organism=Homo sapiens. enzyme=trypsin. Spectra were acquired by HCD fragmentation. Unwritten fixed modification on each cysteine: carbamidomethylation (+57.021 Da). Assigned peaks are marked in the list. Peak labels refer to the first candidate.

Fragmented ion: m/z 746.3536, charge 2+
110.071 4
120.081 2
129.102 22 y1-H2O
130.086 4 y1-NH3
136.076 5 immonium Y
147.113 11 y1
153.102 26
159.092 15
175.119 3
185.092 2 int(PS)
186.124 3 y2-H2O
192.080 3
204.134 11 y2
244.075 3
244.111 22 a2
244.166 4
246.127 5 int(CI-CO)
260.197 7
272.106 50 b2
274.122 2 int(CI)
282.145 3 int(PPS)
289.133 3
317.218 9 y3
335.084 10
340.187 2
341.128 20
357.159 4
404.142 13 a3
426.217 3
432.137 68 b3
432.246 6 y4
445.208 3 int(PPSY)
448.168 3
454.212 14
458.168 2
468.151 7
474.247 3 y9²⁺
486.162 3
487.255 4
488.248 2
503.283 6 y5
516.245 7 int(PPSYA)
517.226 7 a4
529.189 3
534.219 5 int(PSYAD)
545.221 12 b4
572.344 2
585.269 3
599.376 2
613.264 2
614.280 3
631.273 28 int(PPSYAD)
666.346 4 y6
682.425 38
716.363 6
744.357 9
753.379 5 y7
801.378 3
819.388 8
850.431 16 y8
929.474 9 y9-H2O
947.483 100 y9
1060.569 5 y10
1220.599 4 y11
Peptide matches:
  [Carbamyl]-PMCIPPSYADLGK (0.99)
Precursor mass error: +1.9 ppm
Matched intensity: 67%
Organism: Homo sapiens
Measured neutral mass: 1490.693 Da
Order not shown by the fragments: P1-M2